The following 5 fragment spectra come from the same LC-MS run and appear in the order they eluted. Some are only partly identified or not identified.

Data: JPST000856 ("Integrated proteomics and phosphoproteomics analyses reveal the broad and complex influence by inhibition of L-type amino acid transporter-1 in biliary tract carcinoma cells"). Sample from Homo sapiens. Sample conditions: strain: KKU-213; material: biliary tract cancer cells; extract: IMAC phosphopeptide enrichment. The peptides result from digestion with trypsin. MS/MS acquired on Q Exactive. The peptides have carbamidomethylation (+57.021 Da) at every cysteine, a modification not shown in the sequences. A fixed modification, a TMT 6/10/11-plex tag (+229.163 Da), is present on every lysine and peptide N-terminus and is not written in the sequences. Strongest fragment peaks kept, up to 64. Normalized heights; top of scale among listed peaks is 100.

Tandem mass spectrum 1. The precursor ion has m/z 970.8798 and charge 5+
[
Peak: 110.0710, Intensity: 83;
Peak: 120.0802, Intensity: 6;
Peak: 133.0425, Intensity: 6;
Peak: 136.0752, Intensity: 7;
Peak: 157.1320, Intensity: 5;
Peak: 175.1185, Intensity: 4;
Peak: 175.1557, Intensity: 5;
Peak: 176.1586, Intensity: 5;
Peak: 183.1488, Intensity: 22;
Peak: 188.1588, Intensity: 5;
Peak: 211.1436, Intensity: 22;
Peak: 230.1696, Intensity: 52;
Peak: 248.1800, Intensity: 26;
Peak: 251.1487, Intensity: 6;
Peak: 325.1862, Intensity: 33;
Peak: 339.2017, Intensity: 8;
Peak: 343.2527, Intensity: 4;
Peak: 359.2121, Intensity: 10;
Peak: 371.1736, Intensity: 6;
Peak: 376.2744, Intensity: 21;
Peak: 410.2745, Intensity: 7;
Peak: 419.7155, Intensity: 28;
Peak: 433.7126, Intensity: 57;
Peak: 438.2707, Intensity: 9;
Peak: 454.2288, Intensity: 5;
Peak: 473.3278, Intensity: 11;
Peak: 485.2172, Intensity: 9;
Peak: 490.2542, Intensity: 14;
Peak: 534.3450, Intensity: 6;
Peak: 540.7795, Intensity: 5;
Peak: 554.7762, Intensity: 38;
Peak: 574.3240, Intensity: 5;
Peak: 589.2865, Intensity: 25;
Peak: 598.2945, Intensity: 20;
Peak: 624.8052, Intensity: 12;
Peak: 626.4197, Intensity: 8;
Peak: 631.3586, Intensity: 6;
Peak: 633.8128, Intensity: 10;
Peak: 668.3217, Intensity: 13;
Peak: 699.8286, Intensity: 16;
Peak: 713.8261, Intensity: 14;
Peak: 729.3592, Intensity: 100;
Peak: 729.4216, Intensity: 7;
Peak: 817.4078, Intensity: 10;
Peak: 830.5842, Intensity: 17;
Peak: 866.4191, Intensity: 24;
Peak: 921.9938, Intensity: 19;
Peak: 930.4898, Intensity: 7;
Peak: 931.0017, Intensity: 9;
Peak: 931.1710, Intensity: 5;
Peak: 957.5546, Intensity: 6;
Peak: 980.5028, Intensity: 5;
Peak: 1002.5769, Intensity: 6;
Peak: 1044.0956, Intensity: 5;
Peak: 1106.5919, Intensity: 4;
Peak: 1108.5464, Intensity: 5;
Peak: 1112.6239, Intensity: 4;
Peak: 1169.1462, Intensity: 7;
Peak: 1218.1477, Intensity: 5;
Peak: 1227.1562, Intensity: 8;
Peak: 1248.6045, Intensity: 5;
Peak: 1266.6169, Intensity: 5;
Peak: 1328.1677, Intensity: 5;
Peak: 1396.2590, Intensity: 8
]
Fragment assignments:
* 376.2744 = y1
* 830.5842 = y3
* 359.2121 = b1
* 729.3592 = b5
* 866.4191 = b6
* 433.7126 = b6++
* 490.2542 = b7++
* 1108.5464 = b8
* 554.7762 = b8++
* 598.2945 = b9++
* 1266.6169 = b10
* 633.8128 = b10++
* 713.8261 = b11++
* 626.4197 = y7-H3PO4++
* 589.2865 = b9-H2O++
* 1248.6045 = b10-H2O
* 624.8052 = b10-H2O++
* 183.1488 = PL-CO internal
* 211.1436 = PL internal
* 251.1487 = HL internal
* 325.1862 = PLN internal
* 339.2017 = PLQ internal
* 371.1736 = CPL internal
* 438.2707 = PLNL internal
* 485.2172 = CPLN internal
* 110.0710 = immonium H
* 133.0425 = immonium C(cam)
* 136.0752 = immonium Y
* 230.1696 = intact tag
Rank 1: EGPTDHLESACPLNLPLQNNHTAADMYLS[Phospho]PVRS[Phospho]PKK with an M+2 precursor (55%); EGPTDHLESACPLNLPLQNNHTAADMY[Phospho]LSPVRS[Phospho]PKK with an M+2 precursor (20%); EGPTDHLESACPLNLPLQNNHT[Phospho]AADMYLSPVRS[Phospho]PKK with an M+2 precursor (10%)
These differ only in where the modification sits.

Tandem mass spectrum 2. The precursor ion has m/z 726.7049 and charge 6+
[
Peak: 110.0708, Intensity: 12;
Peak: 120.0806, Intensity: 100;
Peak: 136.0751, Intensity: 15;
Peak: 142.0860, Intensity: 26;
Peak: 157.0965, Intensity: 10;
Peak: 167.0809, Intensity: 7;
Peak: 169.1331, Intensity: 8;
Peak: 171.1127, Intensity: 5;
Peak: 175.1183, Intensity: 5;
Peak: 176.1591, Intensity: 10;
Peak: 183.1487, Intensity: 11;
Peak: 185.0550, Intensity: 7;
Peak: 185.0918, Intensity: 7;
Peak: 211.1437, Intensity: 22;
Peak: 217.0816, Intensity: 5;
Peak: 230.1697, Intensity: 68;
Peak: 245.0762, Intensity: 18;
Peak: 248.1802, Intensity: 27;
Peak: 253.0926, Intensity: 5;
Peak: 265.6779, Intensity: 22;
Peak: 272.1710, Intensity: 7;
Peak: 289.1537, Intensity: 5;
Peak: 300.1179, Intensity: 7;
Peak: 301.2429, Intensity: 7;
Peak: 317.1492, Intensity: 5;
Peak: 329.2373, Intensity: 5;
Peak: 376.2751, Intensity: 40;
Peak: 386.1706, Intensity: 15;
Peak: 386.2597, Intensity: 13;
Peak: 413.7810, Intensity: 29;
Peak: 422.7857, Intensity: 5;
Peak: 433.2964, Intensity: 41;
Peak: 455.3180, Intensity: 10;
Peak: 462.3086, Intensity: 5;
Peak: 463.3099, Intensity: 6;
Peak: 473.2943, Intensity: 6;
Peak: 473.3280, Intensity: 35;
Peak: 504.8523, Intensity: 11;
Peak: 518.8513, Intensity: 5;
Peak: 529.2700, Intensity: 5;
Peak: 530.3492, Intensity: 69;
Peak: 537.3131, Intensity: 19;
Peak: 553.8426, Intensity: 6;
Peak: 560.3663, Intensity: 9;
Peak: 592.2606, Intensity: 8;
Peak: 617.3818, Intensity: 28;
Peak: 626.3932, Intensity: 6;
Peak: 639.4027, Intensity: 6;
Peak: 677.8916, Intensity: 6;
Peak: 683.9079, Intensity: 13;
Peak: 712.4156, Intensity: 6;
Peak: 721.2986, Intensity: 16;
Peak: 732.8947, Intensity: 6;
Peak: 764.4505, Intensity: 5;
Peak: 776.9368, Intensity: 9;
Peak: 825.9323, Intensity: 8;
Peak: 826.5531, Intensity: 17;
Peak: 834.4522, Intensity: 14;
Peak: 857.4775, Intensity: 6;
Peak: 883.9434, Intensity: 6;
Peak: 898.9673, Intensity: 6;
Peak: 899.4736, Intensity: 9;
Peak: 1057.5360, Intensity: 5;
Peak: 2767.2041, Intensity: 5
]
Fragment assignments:
* 376.2751 = y1
* 433.2964 = y2
* 530.3492 = y3
* 265.6779 = y3++
* 617.3818 = y4
* 764.4505 = y5
* 329.2373 = b1
* 732.8947 = b9++
* 825.9323 = b11++
* 826.5531 = b4-H3PO4
* 413.7810 = b4-H3PO4++
* 462.3086 = b5-H3PO4++
* 518.8513 = b6-H3PO4++
* 626.3932 = b8-H3PO4++
* 683.9079 = b9-H3PO4++
* 712.4156 = b10-H3PO4++
* 776.9368 = b11-H3PO4++
* 834.4522 = b12-H3PO4++
* 898.9673 = b13-H3PO4++
* 301.2429 = a1
* 157.0965 = PS-CO internal
* 167.0809 = PS-H2O internal
* 171.1127 = GL internal
* 183.1487 = PI-CO internal
* 185.0918 = PS internal
* 211.1437 = PI internal
* 217.0816 = ED-CO internal
* 245.0762 = ED internal
* 300.1179 = PSD internal
* 473.2943 = DK internal
* 120.0806 = immonium F
* 136.0751 = immonium Y
* 230.1697 = intact tag
* 899.4736 = b13-H3PO4++ isotope
Rank 1: VKAS[Phospho]PITNDGEDEFVPSDGLDKDEYTFSPGK with an M+1 precursor (99%)
Modifications: phosphorylation on S4 | Share of listed intensity explained: 67% | Residues whose order the peaks leave open: K2-D9, G10-E11, D12-T26

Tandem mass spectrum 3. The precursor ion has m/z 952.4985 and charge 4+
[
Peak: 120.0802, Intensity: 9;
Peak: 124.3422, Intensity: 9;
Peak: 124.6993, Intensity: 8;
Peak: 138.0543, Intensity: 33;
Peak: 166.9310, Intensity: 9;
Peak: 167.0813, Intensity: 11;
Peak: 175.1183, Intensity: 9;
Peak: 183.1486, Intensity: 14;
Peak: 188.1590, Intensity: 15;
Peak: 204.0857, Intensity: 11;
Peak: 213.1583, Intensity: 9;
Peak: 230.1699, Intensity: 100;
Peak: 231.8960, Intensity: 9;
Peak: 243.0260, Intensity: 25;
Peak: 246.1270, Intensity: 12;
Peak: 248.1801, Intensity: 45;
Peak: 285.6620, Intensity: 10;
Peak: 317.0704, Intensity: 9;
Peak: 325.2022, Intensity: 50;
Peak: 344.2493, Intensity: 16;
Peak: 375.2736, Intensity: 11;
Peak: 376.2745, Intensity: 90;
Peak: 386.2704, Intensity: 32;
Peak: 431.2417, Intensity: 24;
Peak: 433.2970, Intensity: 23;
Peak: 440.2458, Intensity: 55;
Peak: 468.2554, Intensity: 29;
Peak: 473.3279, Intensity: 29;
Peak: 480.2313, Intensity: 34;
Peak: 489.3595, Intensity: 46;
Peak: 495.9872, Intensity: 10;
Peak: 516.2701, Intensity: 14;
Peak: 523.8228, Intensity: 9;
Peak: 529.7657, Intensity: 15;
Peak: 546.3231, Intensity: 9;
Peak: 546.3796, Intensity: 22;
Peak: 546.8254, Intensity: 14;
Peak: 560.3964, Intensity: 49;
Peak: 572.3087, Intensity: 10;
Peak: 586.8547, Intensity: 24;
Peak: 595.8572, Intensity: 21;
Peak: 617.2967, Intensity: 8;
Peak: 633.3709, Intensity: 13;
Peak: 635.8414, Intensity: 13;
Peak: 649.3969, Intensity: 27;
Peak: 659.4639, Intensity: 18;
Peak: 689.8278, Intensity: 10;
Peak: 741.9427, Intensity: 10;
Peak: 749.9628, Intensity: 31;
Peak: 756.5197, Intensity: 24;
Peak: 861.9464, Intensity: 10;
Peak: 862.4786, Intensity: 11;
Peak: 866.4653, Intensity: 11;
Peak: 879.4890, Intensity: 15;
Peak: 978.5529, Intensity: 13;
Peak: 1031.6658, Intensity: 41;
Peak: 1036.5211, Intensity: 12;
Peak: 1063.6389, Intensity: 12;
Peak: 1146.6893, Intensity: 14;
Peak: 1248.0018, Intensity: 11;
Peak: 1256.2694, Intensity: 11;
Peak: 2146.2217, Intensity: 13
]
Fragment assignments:
* 376.2745 = y1
* 489.3595 = y2
* 560.3964 = y3
* 659.4639 = y4
* 1031.6658 = y8
* 386.2704 = b1
* 480.2313 = b6++
* 529.7657 = b7++
* 635.8414 = b9++
* 649.3969 = b4-H3PO4
* 325.2022 = b4-H3PO4++
* 431.2417 = b6-H3PO4++
* 586.8547 = b9-H3PO4++
* 230.1699 = intact tag
Rank 1: RPPS[Phospho]PDVIVLSDNEQPSS[Phospho]PRVNGLTTVALK with an M+2 precursor (35%); RPPSPDVIVLS[Phospho]DNEQPS[Phospho]SPRVN[Deamidated]GLTTVALK with an M+1 precursor (20%); RPPS[Phospho]PDVIVLSDNEQPS[Phospho]SPRVNGLTTVALK with an M+2 precursor (10%); RPPS[Phospho]PDVIVLS[Phospho]DNEQPSSPRVNGLTTVALK with an M+2 precursor (10%)

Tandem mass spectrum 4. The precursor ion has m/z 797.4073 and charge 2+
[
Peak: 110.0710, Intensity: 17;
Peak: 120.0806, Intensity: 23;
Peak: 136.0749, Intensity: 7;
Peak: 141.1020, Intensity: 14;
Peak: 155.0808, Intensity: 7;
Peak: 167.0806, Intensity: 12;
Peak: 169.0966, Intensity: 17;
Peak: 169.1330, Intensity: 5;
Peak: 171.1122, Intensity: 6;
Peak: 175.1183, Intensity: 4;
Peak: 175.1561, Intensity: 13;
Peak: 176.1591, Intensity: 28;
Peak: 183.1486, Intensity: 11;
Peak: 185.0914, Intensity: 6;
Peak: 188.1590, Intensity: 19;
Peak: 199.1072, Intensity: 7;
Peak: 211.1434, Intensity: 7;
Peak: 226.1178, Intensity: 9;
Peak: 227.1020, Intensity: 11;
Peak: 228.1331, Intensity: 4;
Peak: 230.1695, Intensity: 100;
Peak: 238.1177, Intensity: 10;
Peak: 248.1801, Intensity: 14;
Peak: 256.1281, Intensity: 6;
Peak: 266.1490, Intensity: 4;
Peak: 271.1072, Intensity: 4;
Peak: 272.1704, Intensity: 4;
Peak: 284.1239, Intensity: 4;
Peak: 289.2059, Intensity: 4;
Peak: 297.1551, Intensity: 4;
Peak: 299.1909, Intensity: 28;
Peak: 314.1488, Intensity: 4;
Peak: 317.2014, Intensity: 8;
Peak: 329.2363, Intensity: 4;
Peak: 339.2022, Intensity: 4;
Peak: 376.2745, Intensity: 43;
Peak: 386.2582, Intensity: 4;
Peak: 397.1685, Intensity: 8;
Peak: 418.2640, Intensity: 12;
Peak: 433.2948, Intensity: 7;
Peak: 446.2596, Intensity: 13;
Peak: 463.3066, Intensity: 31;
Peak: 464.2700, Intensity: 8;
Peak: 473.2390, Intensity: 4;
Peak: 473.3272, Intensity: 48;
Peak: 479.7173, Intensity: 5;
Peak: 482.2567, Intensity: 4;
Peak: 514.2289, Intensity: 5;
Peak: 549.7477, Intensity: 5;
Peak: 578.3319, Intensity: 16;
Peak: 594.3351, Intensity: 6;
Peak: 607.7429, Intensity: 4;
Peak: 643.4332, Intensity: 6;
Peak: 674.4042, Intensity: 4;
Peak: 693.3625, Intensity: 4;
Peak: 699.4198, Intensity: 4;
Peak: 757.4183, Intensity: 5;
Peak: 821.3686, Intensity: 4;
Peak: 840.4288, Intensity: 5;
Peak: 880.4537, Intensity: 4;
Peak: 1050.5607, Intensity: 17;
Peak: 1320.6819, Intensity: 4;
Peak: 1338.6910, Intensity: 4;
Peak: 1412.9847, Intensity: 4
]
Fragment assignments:
* 376.2745 = y1
* 317.2014 = b1
* 464.2700 = b2
* 674.4042 = b4
* 446.2596 = b2-H2O
* 289.2059 = a1
* 120.0806 = immonium F
* 230.1695 = intact tag
Rank 1: SFPLFDNS[Phospho]K with an M+1 precursor (50%); S[Phospho]FPLFDNSK with an M+1 precursor (20%)
These differ only in where the modification sits.

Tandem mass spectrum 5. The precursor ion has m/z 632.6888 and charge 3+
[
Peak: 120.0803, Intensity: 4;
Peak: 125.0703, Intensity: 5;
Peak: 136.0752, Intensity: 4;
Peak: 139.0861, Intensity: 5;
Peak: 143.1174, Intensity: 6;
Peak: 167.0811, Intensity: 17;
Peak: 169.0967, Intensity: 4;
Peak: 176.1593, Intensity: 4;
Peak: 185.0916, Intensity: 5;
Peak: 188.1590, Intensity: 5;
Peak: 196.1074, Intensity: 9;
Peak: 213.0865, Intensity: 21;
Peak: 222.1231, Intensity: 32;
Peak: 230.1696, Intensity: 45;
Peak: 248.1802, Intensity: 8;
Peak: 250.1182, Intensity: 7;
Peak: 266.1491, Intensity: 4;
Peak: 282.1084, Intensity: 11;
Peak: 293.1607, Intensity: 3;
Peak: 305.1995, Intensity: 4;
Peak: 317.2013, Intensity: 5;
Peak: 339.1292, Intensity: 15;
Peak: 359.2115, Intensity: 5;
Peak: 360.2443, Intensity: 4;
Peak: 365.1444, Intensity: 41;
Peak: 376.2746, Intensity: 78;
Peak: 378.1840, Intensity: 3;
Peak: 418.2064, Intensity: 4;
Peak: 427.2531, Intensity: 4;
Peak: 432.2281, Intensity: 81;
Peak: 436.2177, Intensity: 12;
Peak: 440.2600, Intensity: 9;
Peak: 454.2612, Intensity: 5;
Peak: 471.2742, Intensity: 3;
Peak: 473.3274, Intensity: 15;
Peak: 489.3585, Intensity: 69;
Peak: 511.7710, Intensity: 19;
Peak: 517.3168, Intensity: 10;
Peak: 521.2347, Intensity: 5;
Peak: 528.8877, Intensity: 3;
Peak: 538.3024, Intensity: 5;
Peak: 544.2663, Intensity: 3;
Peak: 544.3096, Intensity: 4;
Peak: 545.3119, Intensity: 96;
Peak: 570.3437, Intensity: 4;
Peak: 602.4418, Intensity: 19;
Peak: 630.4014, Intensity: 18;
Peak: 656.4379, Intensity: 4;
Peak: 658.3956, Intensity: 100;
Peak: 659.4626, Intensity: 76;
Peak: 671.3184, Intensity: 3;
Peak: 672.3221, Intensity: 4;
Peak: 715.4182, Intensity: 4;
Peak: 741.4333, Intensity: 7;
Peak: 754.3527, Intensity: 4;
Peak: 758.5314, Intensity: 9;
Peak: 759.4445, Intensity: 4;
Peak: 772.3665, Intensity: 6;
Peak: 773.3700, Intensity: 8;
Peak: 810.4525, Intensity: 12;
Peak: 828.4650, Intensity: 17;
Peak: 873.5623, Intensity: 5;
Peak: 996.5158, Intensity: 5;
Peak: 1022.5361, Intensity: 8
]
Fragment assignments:
* 376.2746 = y1
* 489.3585 = y2
* 602.4418 = y3
* 659.4626 = y4
* 758.5314 = y5
* 873.5623 = y6
* 317.2013 = b1
* 432.2281 = b2
* 545.3119 = b3
* 658.3956 = b4
* 759.4445 = b5
* 741.4333 = b5-H2O
* 828.4650 = b6-H3PO4
* 517.3168 = a3
* 630.4014 = a4
* 185.0916 = PD-CO internal
* 213.0865 = PD internal
* 230.1696 = intact tag
Rank 1: SDLLTS[Phospho]PDVGLLK (85%); SDLLT[Phospho]SPDVGLLK (15%)
These differ only in where the modification sits.
Modifications: phosphorylation on S6 | Share of listed intensity explained: 65% | Residues whose order the peaks leave open: S6-P7